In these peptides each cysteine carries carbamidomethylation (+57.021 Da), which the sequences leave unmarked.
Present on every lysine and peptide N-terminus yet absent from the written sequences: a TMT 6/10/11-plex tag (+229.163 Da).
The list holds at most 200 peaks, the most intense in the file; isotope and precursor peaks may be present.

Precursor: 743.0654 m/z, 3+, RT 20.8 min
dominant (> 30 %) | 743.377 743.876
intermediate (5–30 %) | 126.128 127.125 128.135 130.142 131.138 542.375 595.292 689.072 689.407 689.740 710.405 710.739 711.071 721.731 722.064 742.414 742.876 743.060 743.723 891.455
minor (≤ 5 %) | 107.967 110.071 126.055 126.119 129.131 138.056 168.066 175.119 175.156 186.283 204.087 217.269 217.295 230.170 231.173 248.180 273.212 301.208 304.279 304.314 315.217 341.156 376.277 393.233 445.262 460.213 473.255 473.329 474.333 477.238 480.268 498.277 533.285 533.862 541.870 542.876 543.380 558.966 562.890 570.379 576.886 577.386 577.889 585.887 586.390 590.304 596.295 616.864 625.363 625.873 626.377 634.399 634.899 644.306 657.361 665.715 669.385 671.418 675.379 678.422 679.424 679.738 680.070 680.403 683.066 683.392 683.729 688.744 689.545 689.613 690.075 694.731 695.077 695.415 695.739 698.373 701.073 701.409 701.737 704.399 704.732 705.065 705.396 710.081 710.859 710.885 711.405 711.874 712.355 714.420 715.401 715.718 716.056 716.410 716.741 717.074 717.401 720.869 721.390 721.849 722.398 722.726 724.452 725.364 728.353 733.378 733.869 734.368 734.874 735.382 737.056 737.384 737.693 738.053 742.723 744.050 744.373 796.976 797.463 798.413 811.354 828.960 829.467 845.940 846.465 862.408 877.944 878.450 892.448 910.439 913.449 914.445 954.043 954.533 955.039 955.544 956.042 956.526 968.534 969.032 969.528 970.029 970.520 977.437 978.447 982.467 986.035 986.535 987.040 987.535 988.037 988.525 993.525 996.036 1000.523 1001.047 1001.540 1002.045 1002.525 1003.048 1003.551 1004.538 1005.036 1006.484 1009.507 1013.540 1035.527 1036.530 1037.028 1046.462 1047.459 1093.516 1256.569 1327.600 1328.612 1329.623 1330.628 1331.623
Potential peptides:
  AGDM[Oxidation]LEDS[Phospho]PKRPK, probability 99%
Precursor error: +2.5 ppm
Order not fixed by the main ion series: G2-D3, M4-L5, P9-K10
Interpreted peaks:
y1 376.277
y2 473.329
y3++ 315.217
y5++ 542.375
y6++ 625.873
y7++ 683.392
b1 301.208
b3 473.255
b5 733.378
b6 862.408
b7 977.437
b11++ 877.944
y5-NH3++ 533.862
y6-H3PO4++ 576.886
y6-H2O++ 616.864
y7-H3PO4++ 634.399
b7-CH4SO 913.449
b8-H3PO4 1046.462
a1 273.212
a3 445.262
prec-H3PO4+++ 710.405
prec-CH4SO+++ 721.731
prec-H2O+++ 737.056
prec+++ 743.060
cleaved tag 230.170
reporter 126.119
reporter 126.128
reporter 127.125
reporter 128.135
reporter 129.131
reporter 130.142
reporter 131.138
cleaved tag M+1 231.173
y2 M+1 474.333
y5++ M+1 542.876
y5++ M+2 543.380
y6-H3PO4++ M+1 577.386
y6-H3PO4++ M+2 577.889
y6++ M+1 626.377
y7-H3PO4++ M+1 634.899
prec-H3PO4+++ M+1 710.739
prec-H3PO4+++ M+2 711.071
prec-H3PO4+++ M+3 711.405
prec-CH4SO+++ M+1 722.064
prec-CH4SO+++ M+2 722.398
prec-CH4SO+++ M+3 722.726
b11++ M+1 878.450
b7-CH4SO M+1 914.445
b7 M+1 978.447
b8-H3PO4 M+1 1047.459

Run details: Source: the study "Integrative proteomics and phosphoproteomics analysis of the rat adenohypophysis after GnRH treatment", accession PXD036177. The sample under study is from Rattus norvegicus. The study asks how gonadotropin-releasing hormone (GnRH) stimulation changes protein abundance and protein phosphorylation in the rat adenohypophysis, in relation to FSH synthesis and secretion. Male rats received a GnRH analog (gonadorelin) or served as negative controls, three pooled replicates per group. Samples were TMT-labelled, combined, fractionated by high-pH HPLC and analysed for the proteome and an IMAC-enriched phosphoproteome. Recorded for this sample: material: adenohypophysis; multiplexed conditions: negative control and GnRH (gonadorelin) treated. The proteins were cleaved with trypsin. Instrument and fragmentation method: Q Exactive HF, HCD.